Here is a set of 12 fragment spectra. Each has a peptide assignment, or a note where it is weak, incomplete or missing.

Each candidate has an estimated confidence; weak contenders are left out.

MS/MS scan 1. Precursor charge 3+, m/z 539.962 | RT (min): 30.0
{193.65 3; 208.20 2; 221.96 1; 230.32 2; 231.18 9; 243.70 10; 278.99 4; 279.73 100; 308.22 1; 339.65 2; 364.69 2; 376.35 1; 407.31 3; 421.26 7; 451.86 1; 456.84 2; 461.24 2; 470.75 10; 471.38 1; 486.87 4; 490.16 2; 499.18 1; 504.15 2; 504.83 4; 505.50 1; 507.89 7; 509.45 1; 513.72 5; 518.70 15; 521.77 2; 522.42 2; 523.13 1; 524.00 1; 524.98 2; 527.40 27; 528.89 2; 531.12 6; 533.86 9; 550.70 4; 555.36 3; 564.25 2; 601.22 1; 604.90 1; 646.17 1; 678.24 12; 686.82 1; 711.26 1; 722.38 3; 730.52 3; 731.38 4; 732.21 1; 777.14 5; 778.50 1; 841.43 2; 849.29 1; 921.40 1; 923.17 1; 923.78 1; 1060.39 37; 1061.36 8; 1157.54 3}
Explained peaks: 279.73 [b3^2] | 1060.39 [y10] | 678.24 [y6] | 470.75 [b7^2] | 231.18 [y4^2] | 533.86 [parent-H2O^3] | 1061.36 [y10+i] | 421.26 [b6^2] | 531.12 [y10^2] | 777.14 [y7] | 550.70 [b8^2] | 722.38 [b12^2] | 193.65 [b1^2] | 1157.54 [b9]
Interpretation: (tmt)-RGN(deam)GLLVC(cam)GTNAR (98%)
Modifications: a TMT 6/10/11-plex tag on the N-terminus, deamidation on N3 and carbamidomethylation on C8
Theoretical neutral mass: 1616.8620 Da
Explained intensity: 61%
Species: Mus musculus
Observed mass: 1616.864 Da

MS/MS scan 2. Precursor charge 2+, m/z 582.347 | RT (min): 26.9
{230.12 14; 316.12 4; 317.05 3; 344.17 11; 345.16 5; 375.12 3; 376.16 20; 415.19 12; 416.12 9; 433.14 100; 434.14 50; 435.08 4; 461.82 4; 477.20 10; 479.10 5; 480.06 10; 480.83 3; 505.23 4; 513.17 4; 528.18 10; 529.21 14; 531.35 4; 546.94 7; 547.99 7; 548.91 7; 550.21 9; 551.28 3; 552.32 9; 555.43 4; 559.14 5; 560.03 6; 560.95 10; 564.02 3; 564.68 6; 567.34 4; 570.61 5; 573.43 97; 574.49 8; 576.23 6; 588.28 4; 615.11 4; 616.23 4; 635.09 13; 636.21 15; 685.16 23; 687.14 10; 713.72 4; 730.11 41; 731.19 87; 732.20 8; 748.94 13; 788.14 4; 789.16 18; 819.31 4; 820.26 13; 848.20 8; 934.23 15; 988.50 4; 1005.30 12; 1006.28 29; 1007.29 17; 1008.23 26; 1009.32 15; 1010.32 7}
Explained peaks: 433.14 [y2] | 730.11 [b5] | 376.16 [y1] | 635.09 [y4] | 415.19 [b2 or y2-H2O] | 344.17 [b1] | 528.18 [b3] | 615.11 [b4] | 819.31 [y6] | 316.12 [a1]
Interpretation: (tmt)-NALSDGK(tmt) as its M+1 isotope (98%)
Modifications: a TMT 6/10/11-plex tag on the N-terminus and a TMT 6/10/11-plex tag on K7
Theoretical neutral mass: 1161.6759 Da
Explained intensity: 24%
Species: Mus musculus
Observed mass: 1162.679 Da (M+1 peak)

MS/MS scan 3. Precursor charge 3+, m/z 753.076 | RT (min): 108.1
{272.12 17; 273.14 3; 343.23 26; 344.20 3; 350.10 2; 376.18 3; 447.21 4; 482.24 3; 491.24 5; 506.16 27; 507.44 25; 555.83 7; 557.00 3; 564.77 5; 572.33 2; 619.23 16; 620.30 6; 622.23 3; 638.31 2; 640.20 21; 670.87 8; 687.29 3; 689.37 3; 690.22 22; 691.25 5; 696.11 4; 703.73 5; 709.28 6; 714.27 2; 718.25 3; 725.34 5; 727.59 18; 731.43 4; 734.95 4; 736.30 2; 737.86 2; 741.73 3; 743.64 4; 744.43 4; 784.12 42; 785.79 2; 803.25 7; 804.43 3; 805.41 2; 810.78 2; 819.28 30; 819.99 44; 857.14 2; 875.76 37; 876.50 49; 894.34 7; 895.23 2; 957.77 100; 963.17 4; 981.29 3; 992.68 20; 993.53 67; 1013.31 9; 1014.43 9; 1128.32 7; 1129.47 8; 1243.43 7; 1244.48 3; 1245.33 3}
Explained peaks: 957.77 [y17^2 or b15^2] | 784.12 [b12^2] | 875.76 [b14^2] | 819.28 [b13^2] | 506.16 [y4] | 343.23 [b1 or y3] | 507.44 [y9^2] | 690.22 [y6] | 992.68 [b16^2] | 727.59 [b11^2] | 272.12 [y2] | 619.23 [y5] | 1013.31 [y9] | 670.87 [b10^2] | 894.34 [b6] | 803.25 [y7] | 1243.43 [b9] | 620.30 [y5+i] | 691.25 [y6+i] | 731.43 [b5] | 1244.48 [b9+i] | 804.43 [y7+i] | 718.25 [b11-H2O^2] | 981.29 [b7] | 622.23 [b9^2] | 895.23 [b6+i]
Interpretation: (tmt)-LDVSSYSFDPLLALYAPR as its M+1 isotope (99%)
Modifications: a TMT 6/10/11-plex tag on the N-terminus
Theoretical neutral mass: 2255.2041 Da
Explained intensity: 60%
Species: Mus musculus
Observed mass: 2256.206 Da (M+1 peak)

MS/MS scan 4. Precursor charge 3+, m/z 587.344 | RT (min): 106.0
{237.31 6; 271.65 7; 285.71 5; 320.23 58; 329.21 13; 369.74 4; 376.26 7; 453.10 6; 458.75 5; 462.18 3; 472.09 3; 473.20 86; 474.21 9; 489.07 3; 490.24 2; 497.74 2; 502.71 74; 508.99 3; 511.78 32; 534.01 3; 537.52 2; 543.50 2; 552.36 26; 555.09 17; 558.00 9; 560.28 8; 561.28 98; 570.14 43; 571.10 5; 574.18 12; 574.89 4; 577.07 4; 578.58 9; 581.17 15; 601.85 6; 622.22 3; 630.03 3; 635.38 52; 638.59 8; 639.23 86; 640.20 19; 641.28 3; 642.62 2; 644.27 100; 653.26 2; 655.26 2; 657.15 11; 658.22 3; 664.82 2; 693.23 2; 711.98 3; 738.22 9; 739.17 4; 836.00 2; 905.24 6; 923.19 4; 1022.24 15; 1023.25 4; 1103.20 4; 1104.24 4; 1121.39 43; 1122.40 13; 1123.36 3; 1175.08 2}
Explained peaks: 644.27 [b10^2 or y10^2] | 561.28 [b8^2] | 639.23 [y4] | 473.20 [y2] | 502.71 [b7-H2O^2] | 320.23 [y4^2] | 1121.39 [b8] | 570.14 [b3-H2O] | 511.78 [b7^2] | 552.36 [b8-H2O^2] | 640.20 [y4+i] | 581.17 [parent-H2O^3] | 1022.24 [b7] | 1122.40 [b8+i] | 738.22 [y5] | 560.28 [a3] | 376.26 [y1] | 271.65 [y3^2] | 923.19 [b6] | 739.17 [y5+i] | 1023.25 [b7+i] | 462.18 [b6^2] | 622.22 [y4-NH3]
Interpretation: (tmt)-IMNTFSVVPS(-h2o)PK(tmt) (80%)
Observed mass: 1759.010 Da

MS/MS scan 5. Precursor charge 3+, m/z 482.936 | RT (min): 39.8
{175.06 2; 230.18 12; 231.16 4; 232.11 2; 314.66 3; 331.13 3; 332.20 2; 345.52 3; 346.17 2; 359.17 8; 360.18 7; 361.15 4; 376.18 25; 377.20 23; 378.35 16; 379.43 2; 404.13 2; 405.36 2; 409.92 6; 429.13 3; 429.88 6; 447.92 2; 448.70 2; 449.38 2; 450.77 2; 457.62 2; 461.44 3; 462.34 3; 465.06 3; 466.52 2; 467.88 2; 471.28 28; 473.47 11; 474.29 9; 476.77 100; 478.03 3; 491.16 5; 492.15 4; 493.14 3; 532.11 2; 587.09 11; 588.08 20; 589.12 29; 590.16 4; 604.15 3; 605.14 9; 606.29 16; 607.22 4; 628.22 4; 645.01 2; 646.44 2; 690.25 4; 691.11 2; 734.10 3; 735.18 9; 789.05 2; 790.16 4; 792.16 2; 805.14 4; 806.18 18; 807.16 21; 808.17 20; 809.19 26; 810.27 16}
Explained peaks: 476.77 [parent-H2O^3] | 589.12 [y5] | 359.17 [b1] | 409.92 [y7^2] | 590.16 [y5+i] | 690.25 [y6] | 331.13 [a1] | 404.13 [y3] | 691.11 [y6+i]
Interpretation: (tmt)-ELGVQTGQTQR as its M+1 isotope (80%) or (tmt)-EALNQAVNTTR as its M+1 isotope (5%)
More than one sequence is compatible with the scan.
Observed mass: 1445.786 Da (M+1 peak)

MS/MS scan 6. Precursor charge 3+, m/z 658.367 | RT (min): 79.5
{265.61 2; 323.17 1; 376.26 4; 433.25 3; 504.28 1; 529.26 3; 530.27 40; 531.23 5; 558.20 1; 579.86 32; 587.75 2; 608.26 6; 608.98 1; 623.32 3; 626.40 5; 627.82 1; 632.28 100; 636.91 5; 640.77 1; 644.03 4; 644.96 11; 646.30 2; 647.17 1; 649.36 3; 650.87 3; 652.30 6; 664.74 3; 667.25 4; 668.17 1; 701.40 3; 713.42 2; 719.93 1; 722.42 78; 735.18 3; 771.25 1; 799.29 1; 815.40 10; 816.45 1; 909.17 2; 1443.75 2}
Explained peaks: 722.42 [b11^2] | 530.27 [y3] | 579.86 [b8^2] | 815.40 [y6] | 652.30 [parent-H2O^3] | 608.26 [b9^2] | 531.23 [y3+i] | 376.26 [y1] | 664.74 [b10^2] | 433.25 [y2] | 1443.75 [b11] | 816.45 [y6+i]
Interpretation: (tmt)-RPSSISWDGLDPGK(tmt) (90%)
Modifications: a TMT 6/10/11-plex tag on the N-terminus and a TMT 6/10/11-plex tag on K14
Theoretical neutral mass: 1972.0784 Da
Explained intensity: 53%
Species: Mus musculus
Observed mass: 1972.079 Da

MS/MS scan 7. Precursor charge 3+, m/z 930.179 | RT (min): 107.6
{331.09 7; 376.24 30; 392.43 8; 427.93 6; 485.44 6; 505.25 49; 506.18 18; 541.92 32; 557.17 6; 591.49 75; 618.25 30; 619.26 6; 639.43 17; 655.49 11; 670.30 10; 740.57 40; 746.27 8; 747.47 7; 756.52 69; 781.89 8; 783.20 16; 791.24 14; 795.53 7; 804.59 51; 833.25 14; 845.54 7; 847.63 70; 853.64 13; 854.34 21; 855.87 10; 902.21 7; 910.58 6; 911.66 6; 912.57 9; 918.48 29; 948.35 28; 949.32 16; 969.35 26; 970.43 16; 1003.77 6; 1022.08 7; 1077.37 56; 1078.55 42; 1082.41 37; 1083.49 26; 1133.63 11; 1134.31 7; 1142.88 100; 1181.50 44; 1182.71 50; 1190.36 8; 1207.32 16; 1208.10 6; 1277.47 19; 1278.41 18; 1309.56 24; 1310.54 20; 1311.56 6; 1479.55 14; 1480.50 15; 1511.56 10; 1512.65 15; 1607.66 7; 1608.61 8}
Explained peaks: 1142.88 [b19^2] | 847.63 [b14-H2O^2] | 756.52 [b12^2] | 1077.37 [y7] | 804.59 [y12^2] | 505.25 [y2] | 1181.50 [b9] | 1078.55 [y7+i] | 740.57 [y11^2] | 1082.41 [b8] | 618.25 [y3] | 376.24 [y1] | 948.35 [y6] | 969.35 [b7] | 1083.49 [b8+i] | 1309.56 [b10] | 854.34 [b6] | 1310.54 [b10+i] | 1277.47 [y9] | 506.18 [y2+i] | 1278.41 [y9+i] | 639.43 [y9^2] | 970.43 [b7+i] | 949.32 [y6+i] | 783.20 [b5] | 1207.32 [b20^2] | 1480.50 [y11+i] | 833.25 [y5] | 791.24 [b13-H2O^2 or b13-NH3^2] | 1479.55 [y11] | 853.64 [y13^2] | 655.49 [b10^2] | 1133.63 [b19-H2O^2] | 670.30 [b4] | 1511.56 [b12] | 746.27 [y4] | 1190.36 [y8] | 1608.61 [y12+i] | 1022.08 [b17^2] | 1607.66 [y12] | 910.58 [y14^2] | 1003.77 [y16^2] | 619.26 [y3+i] | 557.17 [b3]
Interpretation: (tmt)-VVELLADIVQN(deam)SSLEDSQIEK(tmt) (90%)
Modifications: a TMT 6/10/11-plex tag on the N-terminus, deamidation on N11 and a TMT 6/10/11-plex tag on K21
Theoretical neutral mass: 2787.5159 Da
Explained intensity: 78%
Species: Mus musculus
Observed mass: 2787.515 Da

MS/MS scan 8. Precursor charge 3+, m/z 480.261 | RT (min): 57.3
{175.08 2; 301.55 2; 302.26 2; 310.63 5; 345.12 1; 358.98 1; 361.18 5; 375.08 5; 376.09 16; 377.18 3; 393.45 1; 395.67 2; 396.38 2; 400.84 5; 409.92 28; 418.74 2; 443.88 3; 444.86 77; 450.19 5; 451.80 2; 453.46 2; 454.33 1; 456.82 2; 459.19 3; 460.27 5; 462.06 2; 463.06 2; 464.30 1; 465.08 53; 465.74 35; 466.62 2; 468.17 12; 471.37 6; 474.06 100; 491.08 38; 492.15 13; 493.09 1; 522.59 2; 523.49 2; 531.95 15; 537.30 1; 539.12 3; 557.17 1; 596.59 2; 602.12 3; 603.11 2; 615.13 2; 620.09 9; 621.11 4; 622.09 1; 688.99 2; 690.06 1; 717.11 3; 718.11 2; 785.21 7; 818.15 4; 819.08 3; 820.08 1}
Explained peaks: 465.08 [b6-H2O^2] | 491.08 [y2] | 376.09 [y1] | 531.95 [b7^2] | 492.15 [y2+i] | 620.09 [y3] | 621.11 [y3+i] | 717.11 [b4] | 377.18 [y1+i] | 539.12 [y7^2] | 418.74 [y5^2] | 522.59 [b7-H2O^2] | 718.11 [b4+i]
Interpretation: (tmt)-MLQDTEDK(tmt) as its M+1 isotope (99%)
Modifications: a TMT 6/10/11-plex tag on the N-terminus and a TMT 6/10/11-plex tag on K8
Theoretical neutral mass: 1436.7587 Da
Explained intensity: 31%
Observed mass: 1437.761 Da (M+1 peak)

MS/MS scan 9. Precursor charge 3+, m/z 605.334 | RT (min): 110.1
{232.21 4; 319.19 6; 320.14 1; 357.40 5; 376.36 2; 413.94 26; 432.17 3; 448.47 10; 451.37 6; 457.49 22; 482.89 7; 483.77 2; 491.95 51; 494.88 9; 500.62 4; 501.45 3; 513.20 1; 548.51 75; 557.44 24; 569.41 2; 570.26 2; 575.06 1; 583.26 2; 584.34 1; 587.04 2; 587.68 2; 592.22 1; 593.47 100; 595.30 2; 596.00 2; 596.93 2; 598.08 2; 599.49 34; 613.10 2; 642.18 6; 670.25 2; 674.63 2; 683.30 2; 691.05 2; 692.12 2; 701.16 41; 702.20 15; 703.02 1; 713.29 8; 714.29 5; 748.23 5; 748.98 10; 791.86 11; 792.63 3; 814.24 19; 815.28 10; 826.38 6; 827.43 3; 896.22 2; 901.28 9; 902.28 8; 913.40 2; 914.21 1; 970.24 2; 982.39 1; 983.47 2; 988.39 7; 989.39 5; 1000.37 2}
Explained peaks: no assignments
Interpretation: none found
Observed mass: 1812.980 Da

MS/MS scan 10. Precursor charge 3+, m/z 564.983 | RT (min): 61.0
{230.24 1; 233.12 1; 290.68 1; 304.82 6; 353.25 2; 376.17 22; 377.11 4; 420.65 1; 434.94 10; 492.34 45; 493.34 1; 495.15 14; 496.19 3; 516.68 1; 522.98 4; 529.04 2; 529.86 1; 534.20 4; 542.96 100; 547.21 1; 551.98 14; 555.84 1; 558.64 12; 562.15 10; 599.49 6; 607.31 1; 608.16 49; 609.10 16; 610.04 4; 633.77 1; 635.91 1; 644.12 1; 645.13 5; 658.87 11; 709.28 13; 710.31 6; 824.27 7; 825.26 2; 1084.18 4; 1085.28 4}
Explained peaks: 542.96 [y6^2] | 608.16 [b3] | 492.34 [b6^2] | 376.17 [y1] | 609.10 [b3+i] | 495.15 [b2] | 709.28 [y3] | 558.64 [parent-H2O^3] | 658.87 [b8^2 or y8-H2O^2] | 562.15 [y2] | 434.94 [b5^2] | 824.27 [y4] | 599.49 [y7^2] | 304.82 [b3^2] | 710.31 [y3+i] | 377.11 [y1+i] | 496.19 [b2+i] | 825.26 [y4+i]
Interpretation: (tmt)-QHIPYDFWK(tmt) as its M+1 isotope (99%)
Modifications: a TMT 6/10/11-plex tag on the N-terminus and a TMT 6/10/11-plex tag on K9
Theoretical neutral mass: 1690.9237 Da
Explained intensity: 85%
Species: Mus musculus
Observed mass: 1691.927 Da (M+1 peak)

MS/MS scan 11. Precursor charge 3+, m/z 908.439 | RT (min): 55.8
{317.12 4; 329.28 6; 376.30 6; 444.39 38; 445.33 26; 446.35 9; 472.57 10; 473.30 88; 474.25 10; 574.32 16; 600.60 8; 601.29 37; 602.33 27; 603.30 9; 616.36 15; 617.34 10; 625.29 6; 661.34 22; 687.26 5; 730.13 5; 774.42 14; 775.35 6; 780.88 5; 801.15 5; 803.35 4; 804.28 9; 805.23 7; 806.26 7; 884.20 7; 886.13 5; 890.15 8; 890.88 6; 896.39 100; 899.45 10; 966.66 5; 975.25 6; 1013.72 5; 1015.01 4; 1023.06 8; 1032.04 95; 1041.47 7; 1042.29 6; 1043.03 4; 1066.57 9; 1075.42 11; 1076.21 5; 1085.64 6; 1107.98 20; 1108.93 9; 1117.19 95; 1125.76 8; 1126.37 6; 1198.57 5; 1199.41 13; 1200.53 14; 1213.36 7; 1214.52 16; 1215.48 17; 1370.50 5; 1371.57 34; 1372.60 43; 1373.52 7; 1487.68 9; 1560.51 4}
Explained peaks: 1117.19 [b21-H2O^2] | 1032.04 [b19^2] | 473.30 [y2] | 661.34 [y4 or y11^2] | 574.32 [y3] | 774.42 [y5] | 1199.41 [b10-NH3] | 1075.42 [b20^2] | 474.25 [y2+i] | 1066.57 [b20-H2O^2] | 1023.06 [b19-H2O^2] | 376.30 [y1] | 775.35 [y5+i] | 780.88 [b14^2] | 1198.57 [b10-H2O] | 687.26 [b5] | 317.12 [b1] | 1560.51 [b14]
Interpretation: (tmt)-SPADSGNDQDAN(deam)GTSSSQLSTPK(tmt) (65%) or (tmt)-SPADSGN(deam)DQDANGTSSSQLSTPK(tmt) (10%)
Positional isomers that this scan does not fully resolve.
Observed mass: 2722.295 Da

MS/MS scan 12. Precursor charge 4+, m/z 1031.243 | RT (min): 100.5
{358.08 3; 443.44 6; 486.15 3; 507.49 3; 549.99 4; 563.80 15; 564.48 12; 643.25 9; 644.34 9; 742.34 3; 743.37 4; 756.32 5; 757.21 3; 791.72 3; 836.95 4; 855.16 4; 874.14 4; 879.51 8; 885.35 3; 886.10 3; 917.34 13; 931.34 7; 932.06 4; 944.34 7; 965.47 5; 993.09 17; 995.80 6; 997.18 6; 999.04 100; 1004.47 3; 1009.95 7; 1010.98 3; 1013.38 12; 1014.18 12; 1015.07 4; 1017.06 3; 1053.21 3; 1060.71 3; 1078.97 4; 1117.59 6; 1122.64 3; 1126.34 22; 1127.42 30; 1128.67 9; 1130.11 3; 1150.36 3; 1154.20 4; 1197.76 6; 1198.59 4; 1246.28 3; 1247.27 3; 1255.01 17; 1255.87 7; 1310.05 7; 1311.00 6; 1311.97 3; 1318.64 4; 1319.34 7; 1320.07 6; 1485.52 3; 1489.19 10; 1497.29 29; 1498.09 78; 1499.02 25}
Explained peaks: 999.04 [b16-H2O^2] | 1497.29 [y23^2] | 1126.34 [b9] | 563.80 [b9^2] | 917.34 [y21^3] | 1013.38 [b8] | 643.25 [b5] | 879.51 [y20^3] | 1117.59 [y17^2] | 756.32 [b6] | 1318.64 [y20^2] | 358.08 [y1-H2O] | 1130.11 [b18^2] | 885.35 [b7]
Interpretation: (tmt)-LGGSVLEQIPFLQNC(cam)EDEDSDEDDELDSVQHK(tmt) as its M+3 isotope (85%)
Modifications: a TMT 6/10/11-plex tag on the N-terminus, carbamidomethylation on C15 and a TMT 6/10/11-plex tag on K32
Theoretical neutral mass: 4117.9316 Da
Explained intensity: 37%
Species: Mus musculus
Observed mass: 4120.943 Da (M+3 peak)

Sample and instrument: Sample organism: Mus musculus. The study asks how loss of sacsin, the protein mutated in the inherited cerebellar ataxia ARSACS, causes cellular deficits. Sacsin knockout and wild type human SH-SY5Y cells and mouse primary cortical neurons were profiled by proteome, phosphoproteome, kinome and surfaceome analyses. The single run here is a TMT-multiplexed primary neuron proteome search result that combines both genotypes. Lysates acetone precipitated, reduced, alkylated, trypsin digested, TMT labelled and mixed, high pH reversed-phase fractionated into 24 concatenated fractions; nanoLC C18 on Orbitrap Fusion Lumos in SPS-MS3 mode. Digestion enzyme: trypsin. The technique used to fragment the peptides was CID. Low-resolution MS/MS; allow 0.5 m/z on fragment masses.